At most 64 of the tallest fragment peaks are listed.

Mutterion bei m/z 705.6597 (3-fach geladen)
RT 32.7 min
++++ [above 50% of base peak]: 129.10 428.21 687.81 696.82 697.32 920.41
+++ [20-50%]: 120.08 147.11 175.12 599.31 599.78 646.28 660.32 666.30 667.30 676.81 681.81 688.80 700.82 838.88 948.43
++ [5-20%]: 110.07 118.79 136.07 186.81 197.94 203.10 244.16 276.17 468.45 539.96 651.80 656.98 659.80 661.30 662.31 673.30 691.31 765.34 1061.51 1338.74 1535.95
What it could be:
* FKYFESDHLGSGSHFSNR [99%]
Formula: C95H131N27O29
Precursor error: -1.6 ppm
Share of listed intensity explained: 32%
Cleavages seen: 9 of 17
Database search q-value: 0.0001
Species: Homo sapiens
Neutral mass: 2113.957 Da
Order not fixed by the main ion series: F1-K2, S6-D7, G10-S13, H14-N17
Peak annotations: immonium H = 110.07, immonium F = 120.08, immonium Y = 136.07, y1 = 175.12, b2 = 276.17, y11++ = 599.78, y5 = 660.32, y13++ = 700.82, y14++ = 765.34, y15++ = 838.88, y16++ = 920.41, y9 = 948.43, y10 = 1061.51

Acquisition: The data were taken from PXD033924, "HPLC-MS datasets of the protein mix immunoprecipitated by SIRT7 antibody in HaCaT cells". Organism of origin: Homo sapiens. Conditions of this sample: strain: HaCaT; material: keratinocyte cell lysate; medium: DMEM with 10% fetal bovine serum. Digestion enzyme: trypsin. MS instrument: Orbitrap Fusion | fragmentation: HCD.